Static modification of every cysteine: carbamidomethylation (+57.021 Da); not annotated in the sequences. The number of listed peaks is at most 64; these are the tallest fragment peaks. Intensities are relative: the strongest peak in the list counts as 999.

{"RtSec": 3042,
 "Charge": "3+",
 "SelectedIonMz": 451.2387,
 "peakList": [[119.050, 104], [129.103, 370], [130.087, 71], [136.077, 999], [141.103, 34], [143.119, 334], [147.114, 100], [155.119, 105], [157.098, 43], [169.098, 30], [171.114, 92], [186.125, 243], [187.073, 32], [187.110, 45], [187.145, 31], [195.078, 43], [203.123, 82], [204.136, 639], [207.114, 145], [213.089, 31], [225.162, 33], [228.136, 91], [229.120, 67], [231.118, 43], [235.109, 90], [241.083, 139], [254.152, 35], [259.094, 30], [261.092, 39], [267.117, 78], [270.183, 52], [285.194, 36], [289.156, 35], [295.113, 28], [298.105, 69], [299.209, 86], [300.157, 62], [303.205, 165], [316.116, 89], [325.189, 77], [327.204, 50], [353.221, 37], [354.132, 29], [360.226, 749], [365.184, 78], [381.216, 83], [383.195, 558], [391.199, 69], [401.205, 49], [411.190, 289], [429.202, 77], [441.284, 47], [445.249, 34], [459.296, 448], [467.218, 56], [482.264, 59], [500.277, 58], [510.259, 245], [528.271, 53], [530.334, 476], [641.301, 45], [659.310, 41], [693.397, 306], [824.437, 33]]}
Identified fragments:
mz,ion
147.11,y1 +K
204.14,y2 +G
303.21,y3 +V
360.23,y4 +G
459.30,y5 +V
530.33,y6 +A
693.40,y7 +Y
824.44,y8 +M
259.09,b2 +EE
316.12,b3 +G
429.20,b4 +I
528.27,b5 +V
659.31,b6 +M
129.10,y1-H2O
130.09,y1-NH3
186.13,y2-H2O
187.11,y2-NH3
285.19,y3-H2O
241.08,b2-H2O
298.11,b3-H2O
411.19,b4-H2O
510.26,b5-H2O
641.30,b6-H2O
401.21,a4
500.28,a5
143.12,int. GI-CO
157.10,int. VG
171.11,int. GI
187.07,int. EG
203.12,int. VM-CO
207.11,int. YA-CO
228.14,int. AVG
231.12,int. VM
235.11,int. YA
267.12,int. MY-CO
270.18,int. GIV
295.11,int. MY
300.16,int. EGI
327.20,int. AVGV
391.20,int. YAVG
136.08,imm. Y
Top candidate: EEGIVMYAVGVGK
Probability: 99%
PTMs: none; Chemical formula: C60H98N14O19S; Error: +6.6 ppm; Intensity explained: 81%; Source protein: Matrilin-4 (MATN4, O95460); Protein positions: 515-527; Organism: Homo sapiens

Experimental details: Source species: Homo sapiens. Digest: trypsin. The technique used to fragment the peptides was HCD.